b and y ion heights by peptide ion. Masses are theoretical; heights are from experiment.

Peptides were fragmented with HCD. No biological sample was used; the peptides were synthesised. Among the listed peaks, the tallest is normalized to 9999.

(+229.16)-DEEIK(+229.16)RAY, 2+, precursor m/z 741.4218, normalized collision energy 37
345.197 <3501> = b1+; 409.219 <700> = y3+; 440.284 <900> = y5++; 474.240 <2099> = b2+; 504.806 <800> = y6++; 537.316 <700> = b5++;
569.327 <9999> = y7++; 603.282 <3601> = b3+; 615.366 <3701> = b6++; 650.885 <1800> = b7++; 716.366 <1600> = b4+; 766.477 <700> = y4+;
879.561 <2500> = y5+; 1008.604 <2099> = y6+; 1073.624 <800> = b5+; 1137.646 <6000> = y7+

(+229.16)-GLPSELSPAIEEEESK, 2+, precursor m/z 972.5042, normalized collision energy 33
147.113 <800> = y1+; 234.145 <4599> = y2+; 287.192 <3000> = b1+; 363.187 <1000> = y3+; 400.276 <7201> = b2+; 492.230 <1000> = y4+;
584.361 <1000> = b4+; 621.273 <1400> = y5+; 713.403 <5000> = b5+; 750.315 <1999> = y6+; 826.487 <4399> = b6+; 913.519 <9999> = b7+;
1031.489 <1999> = y9+; 1081.609 <3999> = b9+; 1194.693 <2300> = b10+

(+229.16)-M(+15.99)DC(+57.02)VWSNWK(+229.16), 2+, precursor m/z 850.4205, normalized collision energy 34
376.276 <9999> = y1+; 492.233 <3332> = b2+; 562.355 <6664> = y2+; 676.398 <5000> = y3+; 763.430 <8334> = y4+; 949.509 <6664> = y5+;
1208.608 <3332> = y7+; 1323.635 <1666> = y8+

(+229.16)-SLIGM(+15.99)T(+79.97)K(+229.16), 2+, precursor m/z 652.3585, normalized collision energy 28
317.202 <1899> = b1+; 376.276 <9999> = y1+; 430.286 <3100> = b2+; 543.370 <3999> = b3+; 600.392 <1100> = b4+; 704.325 <300> = y3+;
747.427 <700> = b5+; 761.347 <1200> = y4+; 874.431 <400> = y5+; 928.441 <300> = b6+

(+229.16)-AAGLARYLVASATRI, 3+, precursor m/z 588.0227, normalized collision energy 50
132.102 <500> = y1+; 288.203 <500> = y2+; 301.207 <3601> = b1+; 372.244 <3401> = b2+; 385.248 <2400> = b6++; 389.251 <400> = y3+;
429.266 <9999> = b3+; 460.288 <300> = y4+; 466.779 <1300> = b7++; 523.321 <2700> = b8++; 542.350 <8700> = b4+; 547.320 <1100> = y5+;
572.856 <2600> = b9++; 608.374 <1600> = b10++; 613.387 <3798> = b5+; 618.357 <1999> = y6+; 651.890 <1700> = b11++; 717.425 <4799> = y7+;
830.509 <900> = y8+; 993.573 <700> = y9+; 1045.636 <300> = b8+

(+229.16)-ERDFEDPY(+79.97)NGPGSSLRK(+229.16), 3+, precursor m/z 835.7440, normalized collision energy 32
359.213 <100> = b1+; 366.750 <100> = y4++; 376.276 <300> = y1+; 410.266 <200> = y5++; 453.730 <200> = b5++; 487.303 <700> = y7++;
511.243 <3100> = b6++; 515.314 <200> = b2+; 515.814 <700> = y8++; 572.835 <200> = y9++; 630.341 <500> = b3+; 738.306 <100> = b9++;
742.877 <9999> = y11++; 766.816 <100> = b10++; 777.409 <100> = b4+; 800.390 <500> = y12++; 906.452 <400> = b5+; 938.446 <400> = y14++;
995.959 <100> = y15++; 1021.479 <3899> = b6+; 1065.478 <100> = b16++; 1484.746 <300> = y11+

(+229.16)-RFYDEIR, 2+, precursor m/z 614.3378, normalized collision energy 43
175.119 <9999> = y1+; 288.203 <7997> = y2+; 386.271 <1800> = b1+; 406.219 <3701> = b4++; 417.246 <3100> = y3+; 470.740 <1200> = b5++;
527.282 <200> = b6++; 532.273 <300> = y4+; 533.340 <200> = b2+; 695.336 <300> = y5+; 696.403 <400> = b3+; 811.430 <3200> = b4+;
842.404 <700> = y6+; 940.473 <700> = b5+

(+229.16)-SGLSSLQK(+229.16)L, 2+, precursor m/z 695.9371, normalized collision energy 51
317.202 <6601> = b1+; 374.224 <9999> = b2+; 487.308 <6201> = b3+; 489.360 <1500> = y2+; 574.340 <5698> = b4+; 617.418 <700> = y3+;
661.372 <3601> = b5+; 730.502 <200> = y4+; 774.456 <500> = b6+; 902.514 <300> = b7+

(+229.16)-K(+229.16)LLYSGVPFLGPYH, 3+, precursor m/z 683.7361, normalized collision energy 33
156.077 <9101> = y1+; 294.218 <400> = b1++; 319.140 <800> = y2+; 350.760 <900> = b2++; 407.302 <1800> = b3++; 415.713 <400> = y7++;
416.193 <1899> = y3+; 473.214 <2600> = y4+; 488.833 <1100> = b4++; 532.349 <800> = b5++; 560.860 <4099> = b6++; 586.298 <900> = y5+;
587.428 <300> = b1+; 610.394 <9999> = b7++; 658.921 <800> = b8++; 675.348 <300> = y12++; 700.512 <200> = b2+; 732.455 <3798> = b9++;
788.997 <1100> = b10++; 813.596 <200> = b3+; 817.508 <2099> = b11++; 830.420 <1200> = y7+; 947.566 <600> = b13++; 976.660 <100> = b4+;
1063.692 <200> = b5+; 1073.542 <100> = y10+; 1120.713 <500> = b6+; 1219.781 <1700> = b7+

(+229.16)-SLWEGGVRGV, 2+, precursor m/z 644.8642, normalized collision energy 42
118.086 <700> = y1+; 175.108 <1500> = y2+; 317.202 <9501> = b1+; 331.209 <1300> = y3+; 430.286 <8500> = b2+; 487.299 <700> = y5+;
544.320 <9501> = y6+; 557.814 <1200> = b8++; 586.325 <600> = b9++; 616.366 <4899> = b3+; 673.363 <2199> = y7+; 745.408 <3899> = b4+;
802.430 <2300> = b5+; 859.451 <9999> = b6+; 958.520 <1400> = b7+; 972.526 <1800> = y9+

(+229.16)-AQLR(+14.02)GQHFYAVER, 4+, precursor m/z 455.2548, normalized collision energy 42
175.119 <8500> = y1+; 301.207 <1500> = b1+; 304.162 <1400> = y2+; 356.737 <1600> = b4++; 385.248 <2600> = b5++; 403.230 <3000> = y3+;
429.266 <2600> = b2+; 449.277 <9999> = b6++; 474.267 <9901> = y4+; 517.806 <6298> = b7++; 542.350 <1500> = b3+; 591.341 <700> = b8++;
637.330 <7699> = y5+; 784.399 <1600> = y6+; 897.547 <1400> = b6+

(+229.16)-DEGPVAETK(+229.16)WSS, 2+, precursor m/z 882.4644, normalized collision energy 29
345.197 <8100> = b1+; 474.240 <8598> = b2+; 531.261 <3999> = b3+; 628.314 <500> = b4+; 693.387 <9999> = b9++; 727.382 <3501> = b5+;
736.419 <1800> = y4+; 786.427 <8798> = b10++; 798.419 <2400> = b6+; 829.943 <9701> = b11++; 837.467 <4099> = y5+; 927.462 <3000> = b7+;
966.509 <1800> = y6+; 1028.510 <800> = b8+; 1037.547 <2700> = y7+; 1136.615 <200> = y8+; 1233.668 <1400> = y9+; 1290.689 <3401> = y10+;
1419.732 <1800> = y11+

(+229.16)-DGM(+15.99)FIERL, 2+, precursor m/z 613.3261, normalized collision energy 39
132.102 <1459> = y1+; 288.203 <8749> = y2+; 345.197 <9999> = b1+; 402.219 <3332> = b2+; 417.246 <1875> = y3+; 530.330 <1459> = y4+;
547.779 <2291> = b7++; 549.254 <7289> = b3+; 677.398 <2917> = y5+; 696.322 <4375> = b4+; 809.406 <1250> = b5+; 881.455 <625> = y7+;
938.449 <625> = b6+

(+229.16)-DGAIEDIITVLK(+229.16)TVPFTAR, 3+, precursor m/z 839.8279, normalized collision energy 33
175.119 <3601> = y1+; 345.197 <3501> = b1+; 347.204 <400> = y3+; 402.219 <600> = b2+; 473.256 <2199> = b3+; 574.853 <1100> = y8++;
586.340 <2199> = b4+; 591.325 <4699> = y5+; 631.395 <1700> = y9++; 680.929 <1300> = y10++; 690.393 <1600> = y6+; 715.382 <1300> = b5+;
731.453 <2400> = y11++; 787.995 <1300> = y12++; 791.441 <3300> = y7+; 830.409 <9999> = b6+; 844.537 <4099> = y13++; 864.021 <3601> = b12++;
902.051 <900> = y14++; 914.545 <3000> = b13++; 943.493 <4099> = b7+; 964.079 <3401> = b14++; 966.572 <1100> = y15++; 1023.114 <1600> = y16++;
1056.578 <1999> = b8+; 1086.140 <500> = b16++; 1087.143 <2900> = y18++; 1136.664 <300> = b17++; 1148.699 <1999> = y8+; 1157.625 <1000> = b9+;
1172.182 <1899> = b18++; 1256.694 <500> = b10+; 1261.783 <2900> = y9+; 1360.851 <1000> = y10+; 1369.778 <500> = b11+; 1461.899 <1800> = y11+;
1574.983 <700> = y12+